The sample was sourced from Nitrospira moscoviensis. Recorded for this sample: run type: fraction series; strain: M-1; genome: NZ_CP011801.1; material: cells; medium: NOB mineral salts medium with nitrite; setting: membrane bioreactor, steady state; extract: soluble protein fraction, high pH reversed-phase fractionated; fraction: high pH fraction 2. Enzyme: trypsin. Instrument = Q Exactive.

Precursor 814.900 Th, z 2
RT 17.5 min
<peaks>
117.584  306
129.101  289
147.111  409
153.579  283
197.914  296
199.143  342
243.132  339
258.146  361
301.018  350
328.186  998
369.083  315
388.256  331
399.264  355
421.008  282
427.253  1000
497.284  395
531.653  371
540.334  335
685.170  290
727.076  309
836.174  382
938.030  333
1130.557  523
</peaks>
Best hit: LEQQYEQQQHVAK
ID confidence: 0.90
Mods: none
Molecular formula: C70H109N21O24
Calculated monoisotopic mass: 1627.7954 Da
Backbone bonds with an ion: 3 of 12
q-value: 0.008
Source protein: Putative Transposon Tn7 transposition protein TnsB (NITMOv2_0119, A0A0K2GJK8)
Position in protein: 669-681
Precursor neutral mass: 1627.785 Da
Order taken from the database: L1-E2, Y5-A12
Assignments: 147.111 = y1; 1130.557 = y9; 243.132 = b2; 129.101 = y1-H2O